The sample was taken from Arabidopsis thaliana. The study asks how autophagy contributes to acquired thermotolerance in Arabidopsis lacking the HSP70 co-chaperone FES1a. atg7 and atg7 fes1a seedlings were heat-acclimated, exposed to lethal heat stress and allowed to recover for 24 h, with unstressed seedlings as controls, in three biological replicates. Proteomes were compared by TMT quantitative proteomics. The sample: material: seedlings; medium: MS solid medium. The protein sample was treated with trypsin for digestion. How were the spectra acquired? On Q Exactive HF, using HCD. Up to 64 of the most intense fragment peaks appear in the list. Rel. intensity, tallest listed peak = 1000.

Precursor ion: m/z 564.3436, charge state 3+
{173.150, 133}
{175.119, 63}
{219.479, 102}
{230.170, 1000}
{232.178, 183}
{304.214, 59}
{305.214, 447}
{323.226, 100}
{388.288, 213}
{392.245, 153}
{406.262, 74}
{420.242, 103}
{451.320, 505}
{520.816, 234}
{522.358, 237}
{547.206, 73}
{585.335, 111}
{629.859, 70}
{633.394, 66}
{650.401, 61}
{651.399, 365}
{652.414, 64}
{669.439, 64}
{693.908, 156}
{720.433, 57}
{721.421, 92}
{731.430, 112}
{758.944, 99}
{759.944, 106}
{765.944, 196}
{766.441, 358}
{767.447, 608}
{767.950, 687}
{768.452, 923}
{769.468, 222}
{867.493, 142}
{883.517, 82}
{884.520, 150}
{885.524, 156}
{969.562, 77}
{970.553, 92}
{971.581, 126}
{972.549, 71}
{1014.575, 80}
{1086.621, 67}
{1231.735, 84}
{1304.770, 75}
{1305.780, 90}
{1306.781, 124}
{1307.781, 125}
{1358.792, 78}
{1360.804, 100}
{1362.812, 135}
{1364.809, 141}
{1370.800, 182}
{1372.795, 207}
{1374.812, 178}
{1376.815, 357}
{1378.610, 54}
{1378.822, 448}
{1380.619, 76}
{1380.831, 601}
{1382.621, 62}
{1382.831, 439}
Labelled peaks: y1 451.32; y2 522.36; y3 651.40; y6²⁺ 650.40; b1 392.25; b4²⁺ 520.82; b5²⁺ 585.34; y3-H2O 633.39; cleaved tag 305.21
What it could be:
  (+304.21)-SK(+304.21)TDEAK(+304.21) (almost certain)
Modified residues: a TMTpro tag on the N-terminus, a TMTpro tag on K2 and a TMTpro tag on K7
Chemical formula: C55[13C]21H130N12[15N]6O23
Calculated monoisotopic mass: 1690.0083 Da
Error: +0.4 ppm
Share of listed intensity explained: 17%
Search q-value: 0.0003
Precursor neutral mass: 1690.009 Da
Stretches of unproven order: K2-D4